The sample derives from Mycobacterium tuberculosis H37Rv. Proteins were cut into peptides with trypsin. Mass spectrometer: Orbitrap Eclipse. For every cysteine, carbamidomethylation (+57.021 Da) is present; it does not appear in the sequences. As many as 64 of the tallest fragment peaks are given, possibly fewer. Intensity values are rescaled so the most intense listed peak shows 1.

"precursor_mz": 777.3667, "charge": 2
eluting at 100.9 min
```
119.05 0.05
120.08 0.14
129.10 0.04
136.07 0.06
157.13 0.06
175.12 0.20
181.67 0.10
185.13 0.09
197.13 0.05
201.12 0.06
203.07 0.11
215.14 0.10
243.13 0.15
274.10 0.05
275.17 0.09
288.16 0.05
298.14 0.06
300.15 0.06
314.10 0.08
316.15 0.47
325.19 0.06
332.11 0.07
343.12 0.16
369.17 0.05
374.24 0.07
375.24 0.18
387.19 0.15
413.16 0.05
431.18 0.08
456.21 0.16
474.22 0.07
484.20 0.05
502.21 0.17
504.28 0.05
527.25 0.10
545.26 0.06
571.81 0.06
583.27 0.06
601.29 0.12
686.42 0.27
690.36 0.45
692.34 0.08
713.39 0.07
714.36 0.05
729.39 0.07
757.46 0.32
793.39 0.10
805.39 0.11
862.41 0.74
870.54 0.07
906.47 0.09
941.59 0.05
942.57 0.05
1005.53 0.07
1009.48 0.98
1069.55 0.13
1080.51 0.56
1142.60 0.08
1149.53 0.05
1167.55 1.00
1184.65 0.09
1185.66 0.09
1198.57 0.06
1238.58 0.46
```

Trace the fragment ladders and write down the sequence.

The 2+ precursor at m/z 777.3667 corresponds to a neutral mass of 1552.719 Da.

Beginning at water plus a proton (19.018), read the y ions from the C-terminus:
y1 175.12: +156.10 = R
y3 375.24: +200.12 = a gap that may be L/I + S, or T + V (this step gives no order)
y4 504.28: +129.04 = E
y5 690.36: +186.08 = W
y6 805.39: +115.03 = D
y7 862.41: +57.02 = G
y8 1009.48: +147.07 = F
y9 1080.51: +71.03 = A
y10 1167.55: +87.04 = S
y11 1238.58: +71.03 = A
Subtracting the last y ion from MH+: 315.15 = a gap of unknown composition

The b series is read from the N-terminus and starts from a proton (1.007):
b2 203.07: +202.06 = a gap that may be A + M, or D + S (this step gives no order)
b3 316.15: +113.08 = L/I
b4 387.19: +71.04 = A
b5 474.22: +87.03 = S
b6 545.26: +71.04 = A

That gives <gap 202.06>LASAFGDWE<gap 200.12>R; these steps do not settle the rest. Any L could be I.

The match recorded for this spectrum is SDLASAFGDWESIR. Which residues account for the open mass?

202.06 Da is SD, whose residues add up to 202.059.
200.12 Da is SI, whose residues add up to 200.116.
Its calculated mass is 1552.716 Da, and the precursor gives 1552.719.

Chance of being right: 99%
Fragment annotation: y10 (1167.55), y8 (1009.48), y7 (862.41), y9 (1080.51), b3 (316.15), y11 (1238.58), y5 (690.36), y1 (175.12), y3 (375.24), b5-H2O (456.21), b4 (387.19), imm. F (120.08), y6 (805.39), b2 (203.07), b6-H2O (527.25), internal-LA (185.13), b5 (474.22), internal-LA-CO (157.13), b6 (545.26), internal-SI (201.12), b3-H2O (298.14), internal-DLA (300.15), y4 (504.28), b4-H2O (369.17), a3 (288.16), y10-H2O (1149.53)
Further peaks fit a co-eluting peptide: DDTVAVIGCGGVGDAAIAGAALVGAK [z=3] - y3 (275.17), b3 (332.11), y4 (374.24), b4 (431.18), b5 (502.21), b6 (601.29), y8 (686.42), b7 (714.36), y9 (757.46), y10 (870.54)